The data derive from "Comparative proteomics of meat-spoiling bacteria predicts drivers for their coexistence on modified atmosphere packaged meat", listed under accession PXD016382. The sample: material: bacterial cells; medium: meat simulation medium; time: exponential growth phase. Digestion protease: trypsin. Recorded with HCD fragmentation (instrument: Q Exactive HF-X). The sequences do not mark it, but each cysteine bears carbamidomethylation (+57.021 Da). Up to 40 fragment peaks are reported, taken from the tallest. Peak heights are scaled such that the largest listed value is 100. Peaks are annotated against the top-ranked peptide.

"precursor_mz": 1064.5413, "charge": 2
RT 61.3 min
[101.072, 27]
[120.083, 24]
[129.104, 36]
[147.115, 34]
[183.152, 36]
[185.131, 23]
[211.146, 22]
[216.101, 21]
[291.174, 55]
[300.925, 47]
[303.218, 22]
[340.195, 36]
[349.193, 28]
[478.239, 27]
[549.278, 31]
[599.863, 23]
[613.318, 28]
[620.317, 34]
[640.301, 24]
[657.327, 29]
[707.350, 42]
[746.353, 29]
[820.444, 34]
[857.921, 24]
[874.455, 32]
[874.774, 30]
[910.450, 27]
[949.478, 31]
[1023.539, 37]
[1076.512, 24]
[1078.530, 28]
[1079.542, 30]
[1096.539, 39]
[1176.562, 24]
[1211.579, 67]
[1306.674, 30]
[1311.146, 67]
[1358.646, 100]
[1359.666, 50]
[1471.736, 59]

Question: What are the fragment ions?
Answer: 147.12 [y1] | 349.19 [y3] | 478.24 [y4] | 549.28 [y5] | 620.32 [y6] | 707.35 [y7] | 820.44 [y8] | 949.48 [y9] | 1096.54 [y10] | 1211.58 [y11] | 1358.65 [y12] | 1471.74 [y13] | 185.13 [b2] | 657.33 [b6] | 129.10 [y1-18] | 1078.53 [y10-18] | 640.30 [b6-17] | 216.10 [int NT] | 101.07 [imm. Q] | 120.08 [imm. F] | 1079.54 [y10-18 isotope]

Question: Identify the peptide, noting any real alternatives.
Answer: IAENTQLFDFELSAAEMAK (confidence 90%)

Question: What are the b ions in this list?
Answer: b2 and b6.